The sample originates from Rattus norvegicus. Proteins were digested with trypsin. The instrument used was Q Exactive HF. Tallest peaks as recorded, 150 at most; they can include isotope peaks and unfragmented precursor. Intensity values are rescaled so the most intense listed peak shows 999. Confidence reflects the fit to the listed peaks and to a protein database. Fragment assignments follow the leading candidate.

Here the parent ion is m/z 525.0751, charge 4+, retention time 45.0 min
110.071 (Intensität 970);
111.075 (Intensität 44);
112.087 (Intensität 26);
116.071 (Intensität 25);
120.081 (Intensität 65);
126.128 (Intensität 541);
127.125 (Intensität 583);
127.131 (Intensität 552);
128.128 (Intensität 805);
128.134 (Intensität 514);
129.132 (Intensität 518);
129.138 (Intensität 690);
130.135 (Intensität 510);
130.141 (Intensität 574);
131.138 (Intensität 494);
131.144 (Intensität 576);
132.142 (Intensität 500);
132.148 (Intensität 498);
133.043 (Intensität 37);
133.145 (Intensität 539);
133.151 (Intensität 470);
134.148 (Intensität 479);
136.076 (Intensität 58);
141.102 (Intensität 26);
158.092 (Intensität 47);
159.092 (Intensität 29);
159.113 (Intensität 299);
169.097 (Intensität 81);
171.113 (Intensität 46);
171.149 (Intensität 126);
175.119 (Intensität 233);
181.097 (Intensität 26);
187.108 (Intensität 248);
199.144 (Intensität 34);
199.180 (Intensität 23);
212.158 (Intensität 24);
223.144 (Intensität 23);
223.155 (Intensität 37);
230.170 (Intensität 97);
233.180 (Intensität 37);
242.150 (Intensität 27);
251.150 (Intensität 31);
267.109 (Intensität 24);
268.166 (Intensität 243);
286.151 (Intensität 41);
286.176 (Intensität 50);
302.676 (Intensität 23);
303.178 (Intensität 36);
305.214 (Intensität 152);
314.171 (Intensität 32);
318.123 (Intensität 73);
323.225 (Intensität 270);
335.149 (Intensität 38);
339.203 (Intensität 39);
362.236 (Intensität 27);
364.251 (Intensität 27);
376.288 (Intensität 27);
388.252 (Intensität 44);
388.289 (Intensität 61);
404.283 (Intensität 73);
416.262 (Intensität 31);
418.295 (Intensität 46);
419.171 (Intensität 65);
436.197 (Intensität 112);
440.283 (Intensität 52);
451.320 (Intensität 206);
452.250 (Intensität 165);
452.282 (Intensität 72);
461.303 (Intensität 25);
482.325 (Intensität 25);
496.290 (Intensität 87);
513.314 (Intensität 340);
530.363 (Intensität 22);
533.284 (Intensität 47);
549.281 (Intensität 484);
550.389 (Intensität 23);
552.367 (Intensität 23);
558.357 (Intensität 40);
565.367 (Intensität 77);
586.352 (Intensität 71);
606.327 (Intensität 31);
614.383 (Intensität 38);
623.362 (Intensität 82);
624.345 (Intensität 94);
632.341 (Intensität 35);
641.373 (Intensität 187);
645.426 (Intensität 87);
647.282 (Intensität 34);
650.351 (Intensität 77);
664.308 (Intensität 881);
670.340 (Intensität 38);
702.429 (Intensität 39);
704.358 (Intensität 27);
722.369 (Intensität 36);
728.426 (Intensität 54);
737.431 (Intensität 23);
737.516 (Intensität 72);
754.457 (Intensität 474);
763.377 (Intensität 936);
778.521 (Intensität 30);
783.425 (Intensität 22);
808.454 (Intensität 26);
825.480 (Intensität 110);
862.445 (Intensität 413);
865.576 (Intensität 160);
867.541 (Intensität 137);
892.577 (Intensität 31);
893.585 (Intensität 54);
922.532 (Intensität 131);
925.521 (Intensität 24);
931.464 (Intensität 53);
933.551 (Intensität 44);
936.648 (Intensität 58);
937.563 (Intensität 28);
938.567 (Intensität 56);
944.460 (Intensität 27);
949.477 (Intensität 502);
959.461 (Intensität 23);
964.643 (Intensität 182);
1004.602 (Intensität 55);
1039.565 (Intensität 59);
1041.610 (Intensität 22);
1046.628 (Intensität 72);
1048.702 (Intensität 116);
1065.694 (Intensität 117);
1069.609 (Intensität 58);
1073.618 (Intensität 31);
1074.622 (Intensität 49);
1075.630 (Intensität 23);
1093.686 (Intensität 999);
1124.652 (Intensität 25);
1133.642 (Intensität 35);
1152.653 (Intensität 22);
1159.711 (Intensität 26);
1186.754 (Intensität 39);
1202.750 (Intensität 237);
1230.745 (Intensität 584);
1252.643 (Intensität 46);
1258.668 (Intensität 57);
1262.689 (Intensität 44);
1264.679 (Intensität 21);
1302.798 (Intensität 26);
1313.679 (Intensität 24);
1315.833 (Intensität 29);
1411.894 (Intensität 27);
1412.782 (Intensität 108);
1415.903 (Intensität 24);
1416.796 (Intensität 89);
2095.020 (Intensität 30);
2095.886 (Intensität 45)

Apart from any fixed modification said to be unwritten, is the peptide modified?
Yes, the peptide carries a TMTpro tag on the N-terminus and a TMTpro tag on K1.

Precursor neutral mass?
With 1.00728 as the proton mass, (m/z − 1.00728) × 4 = 2096.271 Da.

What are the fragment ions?
175.119 y1 +R, 303.178 y2 +Q, 416.262 y3 +L, 513.314 y4 +P, 641.373 y5 +Q, 754.457 y6 +I, 867.541 y7 +I, 1004.602 y8 +H, 1133.642 y9 +E, 737.516 b1 +(+304.21)-K(+304.21), 865.576 b2 +Q, 964.643 b3 +V, 1093.686 b4 +E, 1230.745 b5 +H, 158.092 y1-NH3, 286.151 y2-NH3, 496.290 y4-NH3, 624.345 y5-NH3, 737.431 y6-NH3, 936.648 a3, 1065.694 a4, 1202.750 a5, 339.203 int(IQP), 110.071 imm H, 112.087 imm R-NH3, 305.214 cleaved tag, 126.128 tag reporter, 127.125 tag reporter, 127.131 tag reporter, 128.128 tag reporter, 128.134 tag reporter, 129.132 tag reporter, 129.138 tag reporter, 130.135 tag reporter, 130.141 tag reporter, 131.138 tag reporter, 131.144 tag reporter, 132.142 tag reporter, 132.148 tag reporter, 133.145 tag reporter, 133.151 tag reporter, 134.148 tag reporter, 111.075 imm H 13C

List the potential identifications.
(+304.21)-K(+304.21)QVEHIIQPLQR
Estimated probability: 0.99

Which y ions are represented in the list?
y1, y2, y3, y4, y5, y6, y7, y8 and y9.